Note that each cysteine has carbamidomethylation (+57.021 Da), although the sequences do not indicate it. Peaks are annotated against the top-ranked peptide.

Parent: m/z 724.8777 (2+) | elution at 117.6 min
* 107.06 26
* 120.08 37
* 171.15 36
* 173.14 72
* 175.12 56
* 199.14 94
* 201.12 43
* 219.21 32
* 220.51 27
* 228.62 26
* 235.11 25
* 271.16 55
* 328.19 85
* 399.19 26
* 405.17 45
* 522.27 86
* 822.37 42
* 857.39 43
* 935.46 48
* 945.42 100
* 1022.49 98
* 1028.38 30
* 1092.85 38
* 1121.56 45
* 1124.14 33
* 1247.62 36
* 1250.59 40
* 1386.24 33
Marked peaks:
175.12	y1 +R
522.27	y4 +PYS
822.37	y7 +AND
935.46	y8 +L
1022.49	y9 +S
1121.56	y10 +V
1250.59	y11 +E
199.14	b2 +VV
328.19	b3 +E
171.15	a2
201.12	int. SL
Possible sequences:
1) VVEVSLANDPYSR | 90%
Chemical formula: C63H101N17O22; Monoisotopic mass: 1447.7307 Da; Precursor mass error: +7.0 ppm; Share of listed intensity explained: 50%; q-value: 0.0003; Taxon: Physcomitrium patens; Stretches of unproven order: A7-D9, P10-S12

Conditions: The sample was taken from Physcomitrium patens. Sample conditions: material: protonema; treatment: high light; time: 1 h; mixed genotypes: wild type background (plastid roGFP2 sensor line) and gr1 knockout. Proteolytic enzyme: trypsin. The peptide ions were fragmented by HCD; the mass spectrometer was Q Exactive.